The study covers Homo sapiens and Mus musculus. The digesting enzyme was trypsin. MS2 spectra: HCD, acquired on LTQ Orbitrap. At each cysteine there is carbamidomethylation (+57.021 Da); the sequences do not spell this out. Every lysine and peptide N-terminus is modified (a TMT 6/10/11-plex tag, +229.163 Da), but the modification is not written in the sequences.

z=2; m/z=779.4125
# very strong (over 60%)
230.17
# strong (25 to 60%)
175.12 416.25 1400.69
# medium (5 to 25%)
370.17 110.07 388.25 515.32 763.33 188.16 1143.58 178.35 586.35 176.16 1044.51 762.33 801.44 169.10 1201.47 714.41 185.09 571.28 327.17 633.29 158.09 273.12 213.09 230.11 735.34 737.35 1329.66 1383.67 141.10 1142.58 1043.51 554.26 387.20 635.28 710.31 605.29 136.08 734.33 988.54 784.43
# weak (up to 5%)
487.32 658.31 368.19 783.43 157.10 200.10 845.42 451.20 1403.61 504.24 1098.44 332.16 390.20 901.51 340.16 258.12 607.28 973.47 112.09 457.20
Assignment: WVAQSVSPSPDR, 0.99
Mods: only the fixed ones | Bonds covered: 9 of 11 | Neutral mass: 1556.810 Da
Peak annotations:
ion	m/z
cleaved tag	230.17
y1	175.12
b1	416.25
y3-NH3	370.17
a1	388.25
b2	515.32
b3	586.35
b5	801.44
b4	714.41
y5	571.28
y1-NH3	158.09
y2-NH3	273.12
y11	1142.58
y10	1043.51
y5-NH3	554.26
y3	387.20
a2	487.32
y6	658.31
b5-H2O	783.43
imm(R-NH3)	112.09
y4-NH3	457.20